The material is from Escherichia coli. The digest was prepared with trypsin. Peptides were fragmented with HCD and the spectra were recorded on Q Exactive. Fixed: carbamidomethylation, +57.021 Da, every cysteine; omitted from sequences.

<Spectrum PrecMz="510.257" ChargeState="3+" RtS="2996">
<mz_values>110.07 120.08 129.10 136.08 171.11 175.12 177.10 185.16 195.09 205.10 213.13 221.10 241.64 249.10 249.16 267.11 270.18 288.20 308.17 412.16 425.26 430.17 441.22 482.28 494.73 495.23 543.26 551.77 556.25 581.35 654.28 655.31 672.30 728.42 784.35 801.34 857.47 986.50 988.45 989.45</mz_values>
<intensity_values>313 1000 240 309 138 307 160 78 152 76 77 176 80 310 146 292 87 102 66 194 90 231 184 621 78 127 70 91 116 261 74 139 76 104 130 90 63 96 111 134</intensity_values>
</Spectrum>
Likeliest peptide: EHYIEEFVGHLR
Certainty: very high, 99%
Other possibilities: none found
PTMs: none
Elemental formula: C70H101N19O20
Theoretical neutral mass: 1527.7470 Da
Source protein: GTP pyrophosphokinase (relA, P0AG22)
Taxon: Escherichia coli
Neutral mass: 1527.749 Da
What each peak is:
mz,ion
110.07,Imm-H
120.08,Imm-F
136.08,Imm-Y
175.12,y1
195.09,internal GH
213.13,y3++
241.64,y4++
249.10,b2-H2O
267.11,b2
288.20,y2
308.17,internal GHL
412.16,b3-H2O
425.26,y3
430.17,b3
482.28,y4
543.26,b4
581.35,y5
654.28,b5-H2O
672.30,b5
728.42,y6
801.34,b6
857.47,y7
986.50,y8